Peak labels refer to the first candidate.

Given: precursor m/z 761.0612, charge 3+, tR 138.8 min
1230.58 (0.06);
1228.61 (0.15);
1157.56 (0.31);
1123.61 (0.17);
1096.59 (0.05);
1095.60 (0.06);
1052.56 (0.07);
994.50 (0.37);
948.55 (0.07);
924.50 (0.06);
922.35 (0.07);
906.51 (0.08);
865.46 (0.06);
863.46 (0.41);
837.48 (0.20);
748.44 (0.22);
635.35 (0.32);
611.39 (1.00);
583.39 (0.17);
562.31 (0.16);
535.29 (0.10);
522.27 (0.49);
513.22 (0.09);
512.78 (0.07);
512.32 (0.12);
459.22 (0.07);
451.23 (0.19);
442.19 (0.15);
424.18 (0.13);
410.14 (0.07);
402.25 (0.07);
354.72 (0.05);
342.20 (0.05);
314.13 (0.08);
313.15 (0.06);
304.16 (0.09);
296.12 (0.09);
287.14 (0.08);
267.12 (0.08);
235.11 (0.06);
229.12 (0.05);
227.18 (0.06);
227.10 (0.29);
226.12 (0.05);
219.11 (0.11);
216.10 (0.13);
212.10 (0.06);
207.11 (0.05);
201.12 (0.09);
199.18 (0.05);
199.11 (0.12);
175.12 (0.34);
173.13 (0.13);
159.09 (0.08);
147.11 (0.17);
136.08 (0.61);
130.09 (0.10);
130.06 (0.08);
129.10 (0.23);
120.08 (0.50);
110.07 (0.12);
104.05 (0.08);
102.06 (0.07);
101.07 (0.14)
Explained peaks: Imm-Q (101.07) | Imm-E (102.06) | Imm-M (104.05) | Imm-F (120.08) | Imm-Y (136.08) | y1 (175.12) | int(PE-CO) (199.11) | int(LL-CO) (199.18) | int(DL-CO) (201.12) | int(AY-CO) (207.11) | int(SQ) (216.10) | int(AF) (219.11) | y3++ (226.12) | int(PE) (227.10) | int(LL) (227.18) | int(DL) (229.12) | int(AY) (235.11) | y2-NH3 (287.14) | int(PES-H2O) (296.12) | y2 (304.16) | int(PES) (314.13) | int(ELV) (342.20) | b6++ (354.72) | int(YMD) (410.14) | int(PESQ) (442.19) | y3 (451.23) | b4 (512.32) | y4 (522.27) | b10++ (562.31) | a5 (583.39) | b5 (611.39) | y5 (635.35) | y6 (748.44) | b7 (837.48) | y7 (863.46) | b8-H2O (906.51) | b8 (924.50) | y8 (994.50) | b9 (1052.56) | b10 (1123.61) | y9 (1157.56) | y10 (1228.61)
Putative IDs:
1. IRELVPESQAYMDLLAFER picked at isotope +1 - 0.90
Elemental formula: C102H162N26O31S; Calculated monoisotopic mass: 2279.1620 Da; Matched intensity: 80%; Backbone bonds with an ion: 15 of 18

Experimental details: The biological material was derived from Homo sapiens. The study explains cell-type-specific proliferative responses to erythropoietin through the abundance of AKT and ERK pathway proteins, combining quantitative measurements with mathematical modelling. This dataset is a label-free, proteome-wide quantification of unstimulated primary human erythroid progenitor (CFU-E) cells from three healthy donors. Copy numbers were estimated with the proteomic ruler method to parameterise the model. Experimental condition: strain: primary erythroid progenitor (CFU-E) cells; material: whole cell lysate; clinical group: healthy donor; treatment: unstimulated, growth factor deprived; method: label-free LC-MS/MS, Q Exactive. Enzyme: trypsin. Spectra were acquired by HCD fragmentation.